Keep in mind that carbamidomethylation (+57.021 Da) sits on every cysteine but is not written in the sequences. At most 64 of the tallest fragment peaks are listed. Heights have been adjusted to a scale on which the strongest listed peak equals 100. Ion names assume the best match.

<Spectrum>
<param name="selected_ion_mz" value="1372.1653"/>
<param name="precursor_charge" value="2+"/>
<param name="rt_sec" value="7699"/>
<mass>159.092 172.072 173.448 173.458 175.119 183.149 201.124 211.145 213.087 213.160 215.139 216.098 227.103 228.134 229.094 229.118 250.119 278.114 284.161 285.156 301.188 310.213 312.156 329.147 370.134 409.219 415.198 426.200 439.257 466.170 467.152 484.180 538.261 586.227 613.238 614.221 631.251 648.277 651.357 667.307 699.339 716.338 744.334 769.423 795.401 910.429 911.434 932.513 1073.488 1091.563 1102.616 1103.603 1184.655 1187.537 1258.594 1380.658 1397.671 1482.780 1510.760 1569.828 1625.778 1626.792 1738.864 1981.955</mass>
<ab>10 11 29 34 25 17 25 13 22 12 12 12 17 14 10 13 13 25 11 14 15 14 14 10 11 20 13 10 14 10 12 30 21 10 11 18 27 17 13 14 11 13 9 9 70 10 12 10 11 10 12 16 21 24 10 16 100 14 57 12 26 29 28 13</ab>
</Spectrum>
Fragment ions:
| m/z | ion |
|---|---|
| 159.092 | immonium W |
| 172.072 | internal-GN |
| 175.119 | y1 |
| 183.149 | internal-LP-CO |
| 201.124 | internal-LD-CO |
| 211.145 | internal-LP |
| 216.098 | b3 |
| 228.134 | internal-IN |
| 229.094 | internal-NN |
| 229.118 | internal-LD |
| 250.119 | internal-NY-CO |
| 278.114 | internal-NY |
| 370.134 | b5-NH3 |
| 409.219 | y3 |
| 415.198 | internal-WLD |
| 439.257 | internal-LDLP |
| 484.180 | b6-NH3 |
| 538.261 | y4 |
| 631.251 | b7-NH3 |
| 648.277 | b7 |
| 667.307 | y5 |
| 744.334 | b8-NH3 |
| 795.401 | y6 |
| 910.429 | y7 |
| 911.434 | y7 iso1 |
| 1073.488 | y8 |
| 1187.537 | y9 |
| 1380.658 | y11-NH3 |
| 1397.671 | y11 |
| 1510.760 | y12 |
| 1625.778 | y13 |
| 1626.792 | y13 iso1 |
| 1738.864 | y14 |
| 1981.955 | y16 |
First choice: SGAGNNFLGWLDLPINYDKEEFSR with an M+1 precursor (fairly confident, 90%)
Modifications: none; Molecular formula: C124H180N32O39; Monoisotopic mass: 2741.3085 Da; Intensity explained: 64%; Cleavages seen: 15 of 23; Observed mass: 2742.316 Da (M+1 peak); Order not shown by the fragments: S1-A3, G4-F7, G9-W10, P14-I15, F22-S23

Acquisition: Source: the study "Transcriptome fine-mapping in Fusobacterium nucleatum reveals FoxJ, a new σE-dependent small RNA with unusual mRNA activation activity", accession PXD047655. The sample under study is from Fusobacterium nucleatum subsp. nucleatum ATCC 23726. Sample details: strain: ATCC 23726; material: cells; genome: NZ_CP028109.1. The protease here was trypsin. MS/MS on Orbitrap Fusion, fragmentation by HCD.